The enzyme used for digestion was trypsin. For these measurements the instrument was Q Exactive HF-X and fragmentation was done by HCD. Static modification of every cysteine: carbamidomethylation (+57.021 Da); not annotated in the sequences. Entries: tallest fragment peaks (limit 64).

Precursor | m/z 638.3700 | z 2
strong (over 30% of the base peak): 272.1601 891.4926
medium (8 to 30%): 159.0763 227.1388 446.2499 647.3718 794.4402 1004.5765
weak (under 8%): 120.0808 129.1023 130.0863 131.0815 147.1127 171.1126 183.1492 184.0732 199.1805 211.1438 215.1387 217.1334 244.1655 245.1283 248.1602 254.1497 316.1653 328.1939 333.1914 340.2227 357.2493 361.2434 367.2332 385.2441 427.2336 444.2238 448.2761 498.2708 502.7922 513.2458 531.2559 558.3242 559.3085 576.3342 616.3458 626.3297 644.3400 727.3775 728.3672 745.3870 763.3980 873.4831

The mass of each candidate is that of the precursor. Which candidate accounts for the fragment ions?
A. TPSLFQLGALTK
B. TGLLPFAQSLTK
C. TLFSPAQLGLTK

TGLLPFAQSLTK, candidate B.

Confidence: firm, 99%
Peaks accounted for: 891.4926: y8 | 272.1601: b3 | 446.2499: y8++ | 159.0763: b2 | 647.3718: y6 | 794.4402: y7 | 1004.5765: y9 | 357.2493: a4 | 444.2238: PFAQ internal | 244.1655: a3 | 448.2761: y4 | 385.2441: b4 | 873.4831: y8-H2O | 576.3342: y5 | 217.1334: PF-CO internal | 644.3400: PFAQSL internal | 502.7922: y9++ | 316.1653: PFA internal | 531.2559: PFAQS internal | 245.1283: PF internal | 120.0808: immonium F | 248.1602: y2 | 254.1497: b3-H2O | 147.1127: y1 | 129.1023: y1-H2O | 367.2332: b4-H2O | 559.3085: y5-NH3 | 171.1126: GL internal | 183.1492: LP-CO internal | 211.1438: LP internal | 361.2434: y3 | 131.0815: a2 | 558.3242: y5-H2O | 215.1387: LT internal | 130.0863: y1-NH3